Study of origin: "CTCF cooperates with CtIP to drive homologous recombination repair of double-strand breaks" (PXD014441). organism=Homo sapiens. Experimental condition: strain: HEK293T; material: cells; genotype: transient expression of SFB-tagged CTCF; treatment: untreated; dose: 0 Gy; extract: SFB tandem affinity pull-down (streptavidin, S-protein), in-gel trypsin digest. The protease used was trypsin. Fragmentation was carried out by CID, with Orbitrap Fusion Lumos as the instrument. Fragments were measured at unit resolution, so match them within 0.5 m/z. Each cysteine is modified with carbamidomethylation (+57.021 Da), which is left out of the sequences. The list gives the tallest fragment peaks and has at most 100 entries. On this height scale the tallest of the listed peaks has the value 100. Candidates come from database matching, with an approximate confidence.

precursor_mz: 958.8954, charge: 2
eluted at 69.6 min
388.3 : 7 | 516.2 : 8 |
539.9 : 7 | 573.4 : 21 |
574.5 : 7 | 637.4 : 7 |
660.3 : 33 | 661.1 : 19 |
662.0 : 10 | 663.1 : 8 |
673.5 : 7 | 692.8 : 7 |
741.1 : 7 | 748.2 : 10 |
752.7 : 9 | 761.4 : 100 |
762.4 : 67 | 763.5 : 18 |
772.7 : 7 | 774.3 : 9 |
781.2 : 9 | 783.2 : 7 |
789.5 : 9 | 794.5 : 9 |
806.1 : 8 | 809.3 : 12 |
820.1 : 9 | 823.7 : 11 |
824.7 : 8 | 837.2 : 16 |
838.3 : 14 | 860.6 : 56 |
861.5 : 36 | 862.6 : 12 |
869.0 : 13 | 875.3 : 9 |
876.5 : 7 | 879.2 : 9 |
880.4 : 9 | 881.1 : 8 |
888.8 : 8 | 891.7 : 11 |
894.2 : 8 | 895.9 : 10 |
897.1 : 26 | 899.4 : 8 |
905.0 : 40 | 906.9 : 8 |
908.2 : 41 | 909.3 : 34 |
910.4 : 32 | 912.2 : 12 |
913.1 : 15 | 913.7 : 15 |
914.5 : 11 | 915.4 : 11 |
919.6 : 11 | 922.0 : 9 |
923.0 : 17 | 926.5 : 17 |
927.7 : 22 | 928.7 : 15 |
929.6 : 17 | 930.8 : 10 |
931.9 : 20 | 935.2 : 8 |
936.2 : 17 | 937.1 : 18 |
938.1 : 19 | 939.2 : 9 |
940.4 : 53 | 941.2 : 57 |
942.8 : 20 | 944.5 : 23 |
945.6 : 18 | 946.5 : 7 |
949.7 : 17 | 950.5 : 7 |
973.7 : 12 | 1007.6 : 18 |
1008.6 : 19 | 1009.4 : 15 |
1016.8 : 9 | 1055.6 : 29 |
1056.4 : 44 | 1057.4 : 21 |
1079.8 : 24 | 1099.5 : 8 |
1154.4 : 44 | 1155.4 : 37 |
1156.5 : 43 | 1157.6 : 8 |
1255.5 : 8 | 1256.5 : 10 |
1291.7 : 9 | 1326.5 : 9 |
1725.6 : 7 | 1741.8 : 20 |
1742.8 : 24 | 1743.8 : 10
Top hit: [Formyl]-CNDCNM[Oxidation]AFVTSGELVR
Posterior probability: 85%
Mass error: -5.2 ppm | Bond coverage: 6 of 15 | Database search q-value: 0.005 | Protein: Transcriptional repressor CTCFL (CTCFL, Q8NI51) | Protein positions: 315-330 | Neutral mass: 1915.776 Da | Order not shown by the fragments: C1-M6, G12-R16
Interpreted peaks: 539.9 y10++ | 573.4 y5+ | 574.5 y5+ M+1 | 660.3 y6+ | 761.4 y7+ | 860.6 y8+ | 861.5 y8+ M+1 | 1007.6 y9+ | 1156.5 b9+ | 1157.6 b9+ M+1 | 1326.5 b11-H2O+ | 1725.6 b15-NH3+